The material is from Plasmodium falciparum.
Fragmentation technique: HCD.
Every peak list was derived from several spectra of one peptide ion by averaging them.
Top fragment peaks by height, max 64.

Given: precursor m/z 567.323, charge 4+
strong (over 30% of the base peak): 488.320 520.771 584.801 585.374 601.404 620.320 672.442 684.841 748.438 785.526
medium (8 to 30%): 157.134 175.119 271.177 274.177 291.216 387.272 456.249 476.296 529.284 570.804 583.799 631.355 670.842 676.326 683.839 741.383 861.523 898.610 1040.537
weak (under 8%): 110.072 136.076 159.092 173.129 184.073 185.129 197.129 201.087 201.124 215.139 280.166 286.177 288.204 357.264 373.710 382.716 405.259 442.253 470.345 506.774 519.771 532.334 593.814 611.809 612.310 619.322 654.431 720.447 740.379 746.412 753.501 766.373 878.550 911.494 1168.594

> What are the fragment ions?
175.119 [y1 +R], 288.204 [y2 +L], 387.272 [y3 +V], 488.320 [y4 +T], 601.404 [y5 +L], 672.442 [y6 +A], 785.526 [y7 +L], 898.610 [y8 +I], 532.334 [b2 +(+144.10)-K(+144.10)D], 382.716 [b4++ +MT], 911.494 [b5 +F], 456.249 [b5++], 1040.537 [b6 +E], 520.771 [b6++], 1168.594 [b7 +Q], 584.801 [b7++], 620.320 [b8++ +A], 684.841 [b9++ +E], 741.383 [b10++ +I], 271.177 [y2-NH3], 654.431 [y6-H2O], 746.412 [b4-H2O], 373.710 [b4-H2O++], 611.809 [b8-NH3++], 676.326 [b9-NH3++], 157.134 [LA-CO internal], 173.129 [TV-CO internal], 185.129 [LA internal], 197.129 [LT-H2O internal], 201.087 [AE internal], 201.124 [TV internal], 215.139 [LT internal], 286.177 [ALT internal], 612.310 [b8-NH3++ iso1]

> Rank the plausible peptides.
(+144.10)-K(+144.10)DMTFEQAEILALTVLR
Est. probability: 99%

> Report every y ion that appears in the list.
y1, y2, y3, y4, y5, y6, y7 and y8.

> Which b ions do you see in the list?
b2, b4, b5, b6, b7, b8, b9 and b10.